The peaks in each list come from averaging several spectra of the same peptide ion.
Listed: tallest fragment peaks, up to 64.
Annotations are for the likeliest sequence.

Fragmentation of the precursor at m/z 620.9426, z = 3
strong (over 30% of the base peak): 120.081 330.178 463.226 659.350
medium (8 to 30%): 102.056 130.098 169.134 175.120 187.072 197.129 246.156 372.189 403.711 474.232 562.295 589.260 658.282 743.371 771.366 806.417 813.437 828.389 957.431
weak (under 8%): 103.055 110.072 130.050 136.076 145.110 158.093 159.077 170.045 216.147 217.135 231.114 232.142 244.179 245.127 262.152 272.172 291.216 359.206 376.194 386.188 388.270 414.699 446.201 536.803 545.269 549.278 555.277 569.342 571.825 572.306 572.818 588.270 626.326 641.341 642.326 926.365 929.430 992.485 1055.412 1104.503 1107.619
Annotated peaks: y(6)+ (659.350), immonium F (120.081), y(4)+ (463.226), y(6)++ (330.178), b(8)-H3PO4+ (957.431), y(5)+ (562.295), b(5)-H3PO4+ (658.282), b(6)-H3PO4+ (771.366), int(PV-CO) (169.134), int(GE) (187.072), b(7)-H3PO4+ (828.389), b(3)+ (474.232), y(7)+ (806.417), b(4)+ (589.260), y(1)+ (175.120), immonium E (102.056), int(PV) (197.129), y(7)++ (403.711), intact tag (145.110), b(8)+ (1055.412), b(2)+ (359.206), y(6)-NH3+ (642.326), int(GE-CO) (159.077), y(6)-H2O+ (641.341), y(2)-NH3+ (245.127), y(5)-NH3+ (545.269), y(1)-NH3+ (158.093), b(9)-H3PO4+ (1104.503), y(2)+ (262.152), y(9)+ (992.485), b(1)+ (244.179), y(4)-NH3+ (446.201), b(7)+ (926.365), y(3)+ (376.194)
Sequence: (+144.10)-VDDDS(+79.97)LGEFPVSNSR
Confidence: 0.99
Modifications: an iTRAQ 4-plex tag on the N-terminus and phosphorylation on S5 | Calculated monoisotopic mass: 1859.8060 Da | Bonds covered: 13 of 14 | Residues whose order the peaks leave open: S5-L6

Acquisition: The sample derives from Mus musculus. The fragmentation method was HCD.